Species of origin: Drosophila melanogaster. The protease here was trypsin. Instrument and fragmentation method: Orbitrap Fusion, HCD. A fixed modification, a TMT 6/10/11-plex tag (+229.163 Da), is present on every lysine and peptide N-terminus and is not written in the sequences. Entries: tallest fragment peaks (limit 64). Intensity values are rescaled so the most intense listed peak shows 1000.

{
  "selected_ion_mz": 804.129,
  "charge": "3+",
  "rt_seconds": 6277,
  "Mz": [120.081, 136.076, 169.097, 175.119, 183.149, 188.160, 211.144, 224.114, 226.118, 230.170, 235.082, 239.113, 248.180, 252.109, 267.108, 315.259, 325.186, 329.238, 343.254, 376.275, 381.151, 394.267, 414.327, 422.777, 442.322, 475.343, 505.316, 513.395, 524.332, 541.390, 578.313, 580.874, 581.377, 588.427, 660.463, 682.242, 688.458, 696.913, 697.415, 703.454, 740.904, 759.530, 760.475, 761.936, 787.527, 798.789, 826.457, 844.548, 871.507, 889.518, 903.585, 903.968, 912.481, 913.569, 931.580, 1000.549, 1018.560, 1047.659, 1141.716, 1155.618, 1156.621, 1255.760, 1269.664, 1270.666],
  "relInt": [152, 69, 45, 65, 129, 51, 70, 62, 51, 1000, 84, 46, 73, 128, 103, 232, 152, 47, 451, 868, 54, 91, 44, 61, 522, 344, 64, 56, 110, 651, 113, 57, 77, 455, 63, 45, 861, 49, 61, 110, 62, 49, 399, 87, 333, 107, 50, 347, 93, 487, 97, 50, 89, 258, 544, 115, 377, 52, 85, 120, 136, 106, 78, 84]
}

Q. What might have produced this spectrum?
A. IVVFVGSPINHEEGDLVK
Estimated confidence: 0.99

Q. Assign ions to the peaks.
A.
- Imm-F, 120.081
- int. PI-CO, 183.149
- int. PI, 211.144
- int. NH-CO, 224.114
- cleaved tag, 230.170
- int. HE-CO, 239.113
- int. NH, 252.109
- int. HE, 267.108
- a1, 315.259
- int. PIN, 325.186
- b1, 343.254
- y1, 376.275
- int. NHE, 381.151
- a2, 414.327
- b2, 442.322
- y2, 475.343
- a3, 513.395
- b3, 541.390
- y8 2+, 578.313
- y3, 588.427
- a4, 660.463
- b4, 688.458
- b11 2+, 696.913
- b11 2+ isotope, 697.415
- y4, 703.454
- a5, 759.530
- y5, 760.475
- b5, 787.527
- b6, 844.548
- y6-H2O, 871.507
- y6, 889.518
- a7, 903.585
- b7-H2O, 913.569
- b7, 931.580
- y7-H2O, 1000.549
- y7, 1018.560
- b9, 1141.716
- y8, 1155.618
- y8 isotope, 1156.621
- b10, 1255.760
- y9, 1269.664
- y9 isotope, 1270.666

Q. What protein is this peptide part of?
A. 26S proteasome non-ATPase regulatory subunit 4 (Rpn10, P55035), residues 109 to 126.

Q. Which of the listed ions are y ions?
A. y1, y2, y3, y4, y5, y6, y7, y8 and y9.

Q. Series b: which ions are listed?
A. b1, b2, b3, b4, b5, b6, b7, b9, b10 and b11.

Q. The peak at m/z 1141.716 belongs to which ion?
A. m/z: 1141.716 | Ion: b9 | Description: the first 9 residues (IVVFVGSPI), charge 1+